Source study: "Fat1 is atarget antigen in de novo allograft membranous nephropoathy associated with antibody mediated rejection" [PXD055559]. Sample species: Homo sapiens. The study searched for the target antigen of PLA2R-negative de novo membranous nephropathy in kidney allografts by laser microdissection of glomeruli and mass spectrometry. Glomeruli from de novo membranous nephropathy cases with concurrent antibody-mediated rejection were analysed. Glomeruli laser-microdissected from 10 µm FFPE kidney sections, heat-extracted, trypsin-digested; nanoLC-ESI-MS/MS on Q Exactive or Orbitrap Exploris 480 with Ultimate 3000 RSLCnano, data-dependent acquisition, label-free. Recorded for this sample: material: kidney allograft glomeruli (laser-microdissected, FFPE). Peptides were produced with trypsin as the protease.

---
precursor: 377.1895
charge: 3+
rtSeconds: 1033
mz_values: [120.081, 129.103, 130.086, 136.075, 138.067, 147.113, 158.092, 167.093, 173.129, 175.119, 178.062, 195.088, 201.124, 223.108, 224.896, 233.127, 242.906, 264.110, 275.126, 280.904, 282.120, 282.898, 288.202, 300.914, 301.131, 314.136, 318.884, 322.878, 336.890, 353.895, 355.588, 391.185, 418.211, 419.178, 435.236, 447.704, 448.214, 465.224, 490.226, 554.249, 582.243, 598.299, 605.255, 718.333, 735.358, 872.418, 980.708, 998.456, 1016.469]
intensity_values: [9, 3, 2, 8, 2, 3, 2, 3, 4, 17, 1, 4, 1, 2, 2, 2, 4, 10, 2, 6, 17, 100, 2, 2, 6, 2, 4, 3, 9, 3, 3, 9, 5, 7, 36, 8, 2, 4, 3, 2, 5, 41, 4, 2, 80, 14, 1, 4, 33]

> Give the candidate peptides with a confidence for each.
ISGHHYPYR - confident, 99%

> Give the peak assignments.
136.075 imm Y; 158.092 y1-17; 167.093 int GH-28; 173.129 a2; 175.119 y1; 195.088 int GH; 201.124 b2; 264.110 int SGH-18; 275.126 int HH; 282.120 int SGH; 301.131 int HY; 418.211 y3-17; 419.178 int SGHH; 435.236 y3; 465.224 y7^2+; 598.299 y4; 718.333 y5-17; 735.358 y5; 872.418 y6; 998.456 y8-18; 1016.469 y8